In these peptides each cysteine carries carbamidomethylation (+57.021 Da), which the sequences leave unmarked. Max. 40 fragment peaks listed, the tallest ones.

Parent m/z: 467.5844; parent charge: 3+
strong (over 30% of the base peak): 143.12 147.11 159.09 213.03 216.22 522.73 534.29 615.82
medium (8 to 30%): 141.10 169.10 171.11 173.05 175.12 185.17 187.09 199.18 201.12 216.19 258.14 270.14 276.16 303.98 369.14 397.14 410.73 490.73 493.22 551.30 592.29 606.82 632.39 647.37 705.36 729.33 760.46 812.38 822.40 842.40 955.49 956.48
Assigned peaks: 143.12 [a2], 147.11 [y1], 171.11 [b2], 258.14 [y2-H2O], 276.16 [y2], 551.30 [y9 2+], 606.82 [y10-H2O 2+], 615.82 [y10 2+]
Matches: {"GLEADRQELIEK": "90%"}
Chemical formula: C59H101N17O22 | Theoretical neutral mass: 1399.7307 Da | Explained intensity: 30% | Bonds covered: 4 of 11 | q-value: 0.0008 | Protein: Membrane-associated progesterone receptor component 1 (CYB5D2, E1BLU0) | Protein positions: 158-169 | Organism: Bos taurus

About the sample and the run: Taxonomy: Bos taurus. Experimental condition: material: testes parenchyma. The proteins underwent trypsin digestion. Run on Q Exactive, fragmented with HCD.